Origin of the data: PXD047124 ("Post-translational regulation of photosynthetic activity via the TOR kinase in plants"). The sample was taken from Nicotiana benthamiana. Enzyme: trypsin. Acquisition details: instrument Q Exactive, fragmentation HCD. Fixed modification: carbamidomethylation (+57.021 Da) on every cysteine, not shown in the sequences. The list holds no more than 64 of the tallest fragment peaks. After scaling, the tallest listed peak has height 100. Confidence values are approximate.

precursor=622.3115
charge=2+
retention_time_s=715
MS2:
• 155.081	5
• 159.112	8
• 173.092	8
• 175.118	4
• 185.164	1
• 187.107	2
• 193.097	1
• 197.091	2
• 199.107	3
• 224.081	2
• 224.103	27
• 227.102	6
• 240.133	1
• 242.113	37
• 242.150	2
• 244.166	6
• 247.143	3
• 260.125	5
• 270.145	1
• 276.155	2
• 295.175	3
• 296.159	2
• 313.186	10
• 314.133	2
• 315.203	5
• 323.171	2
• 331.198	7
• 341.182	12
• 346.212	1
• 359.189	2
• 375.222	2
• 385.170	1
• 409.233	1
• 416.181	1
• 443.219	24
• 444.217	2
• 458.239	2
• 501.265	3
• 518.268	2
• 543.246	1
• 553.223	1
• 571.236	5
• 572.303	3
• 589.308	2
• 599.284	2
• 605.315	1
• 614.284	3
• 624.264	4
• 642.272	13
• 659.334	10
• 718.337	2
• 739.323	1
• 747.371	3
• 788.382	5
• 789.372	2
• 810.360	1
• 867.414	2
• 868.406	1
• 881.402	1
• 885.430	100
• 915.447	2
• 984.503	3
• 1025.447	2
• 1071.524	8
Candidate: ATSVPESAGEAPK 0.99
Modified residues: none | Elemental formula: C52H86N14O21 | Monoisotopic mass: 1242.6092 Da | Precursor mass error: -0.6 ppm | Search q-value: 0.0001
Ion assignments:
155.081: b2-H2O
159.112: int(SV-CO)
173.092: b2
187.107: int(SV)
199.107: int(PE-CO)
227.102: int(PE)
242.113: b3-H2O
244.166: y2
260.125: b3
314.133: int(PES)
315.203: y3
331.198: a4
341.182: b4-H2O
359.189: b4
385.170: int(PESA)
443.219: y9²⁺
501.265: y5
571.236: int(PESAGE)
572.303: y6
659.334: y7
788.382: y8
867.414: y9-H2O
868.406: y9-NH3
885.430: y9
984.503: y10
1071.524: y11